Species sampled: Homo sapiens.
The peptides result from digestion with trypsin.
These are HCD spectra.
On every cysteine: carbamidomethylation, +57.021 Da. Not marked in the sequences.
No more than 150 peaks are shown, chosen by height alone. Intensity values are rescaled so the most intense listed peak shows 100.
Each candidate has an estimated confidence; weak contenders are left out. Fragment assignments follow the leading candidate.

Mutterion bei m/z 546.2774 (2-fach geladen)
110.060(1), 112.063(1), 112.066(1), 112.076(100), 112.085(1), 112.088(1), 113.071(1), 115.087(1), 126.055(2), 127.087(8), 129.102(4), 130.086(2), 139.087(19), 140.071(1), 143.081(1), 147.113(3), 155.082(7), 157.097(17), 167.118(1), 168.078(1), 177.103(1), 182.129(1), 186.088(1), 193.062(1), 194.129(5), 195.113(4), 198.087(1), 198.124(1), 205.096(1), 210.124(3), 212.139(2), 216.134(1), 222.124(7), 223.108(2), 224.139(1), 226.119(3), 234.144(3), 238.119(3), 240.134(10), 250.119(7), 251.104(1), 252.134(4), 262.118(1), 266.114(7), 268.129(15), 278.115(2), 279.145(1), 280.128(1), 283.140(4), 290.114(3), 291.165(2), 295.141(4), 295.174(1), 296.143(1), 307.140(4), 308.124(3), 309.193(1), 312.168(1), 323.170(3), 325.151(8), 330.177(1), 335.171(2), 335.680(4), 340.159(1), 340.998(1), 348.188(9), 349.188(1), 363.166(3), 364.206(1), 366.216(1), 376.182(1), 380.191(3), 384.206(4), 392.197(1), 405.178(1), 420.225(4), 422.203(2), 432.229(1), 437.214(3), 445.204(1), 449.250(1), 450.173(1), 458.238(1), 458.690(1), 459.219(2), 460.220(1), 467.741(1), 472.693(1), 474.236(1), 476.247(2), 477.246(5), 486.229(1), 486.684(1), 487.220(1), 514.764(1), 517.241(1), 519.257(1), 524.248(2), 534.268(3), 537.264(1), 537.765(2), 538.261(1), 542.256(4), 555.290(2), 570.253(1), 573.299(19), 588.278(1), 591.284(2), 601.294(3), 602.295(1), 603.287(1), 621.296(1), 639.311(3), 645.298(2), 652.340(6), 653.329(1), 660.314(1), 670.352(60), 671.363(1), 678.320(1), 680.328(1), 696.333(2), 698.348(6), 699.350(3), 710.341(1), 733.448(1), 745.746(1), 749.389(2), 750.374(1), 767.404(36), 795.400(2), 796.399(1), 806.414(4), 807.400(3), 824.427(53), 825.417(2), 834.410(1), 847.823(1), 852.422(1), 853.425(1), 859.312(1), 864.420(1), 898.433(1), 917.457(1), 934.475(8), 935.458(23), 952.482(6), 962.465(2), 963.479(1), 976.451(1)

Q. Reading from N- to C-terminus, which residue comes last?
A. K, that is, lysine.

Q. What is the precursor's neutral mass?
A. M = (m/z − 1.00728) × 2 = 1090.540 Da.

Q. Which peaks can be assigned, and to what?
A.
  147.113 y1 +K
  234.144 y2 +S
  291.165 y3 +G
  348.188 y4 +G
  476.247 y5 +Q
  573.299 y6 +P
  670.352 y7 +P
  335.680 y7++
  767.404 y8 +P
  384.206 y8++
  824.427 y9 +G
  952.482 y10 +Q
  140.071 b1 +[Acetyl]-P
  268.129 b2 +Q
  325.151 b3 +G
  422.203 b4 +P
  519.257 b5 +P
  129.102 y1-H2O
  130.086 y1-NH3
  216.134 y2-H2O
  330.177 y4-H2O
  458.238 y5-H2O
  459.219 y5-NH3
  555.290 y6-H2O
  652.340 y7-H2O
  653.329 y7-NH3
  749.389 y8-H2O
  750.374 y8-NH3
  806.414 y9-H2O
  807.400 y9-NH3
  934.475 y10-H2O
  935.458 y10-NH3
  467.741 y10-H2O++
  250.119 b2-H2O
  251.104 b2-NH3
  307.140 b3-H2O
  308.124 b3-NH3
  405.178 b4-NH3
  112.076 a1
  240.134 a2
  537.765 precursor-NH3++
  127.087 internal-GP-CO
  155.082 internal-GP
  167.118 internal-PP-CO
  186.088 internal-QG
  195.113 internal-PP
  198.124 internal-PQ-CO
  226.119 internal-PQ
  252.134 internal-GPP
  283.140 internal-QGP
  323.170 internal-PPQ
  349.188 internal-GPPP
  380.191 internal-QGPP
  420.225 internal-PPPQ
  437.214 internal-PPQGG
  477.246 internal-PPPQG
  524.248 internal-PPQGGS
  534.268 internal-PPPQGG
  460.220 y5-NH3 iso1

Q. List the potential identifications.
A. [Acetyl]-PQGPPPQGGSK, near certain, 99%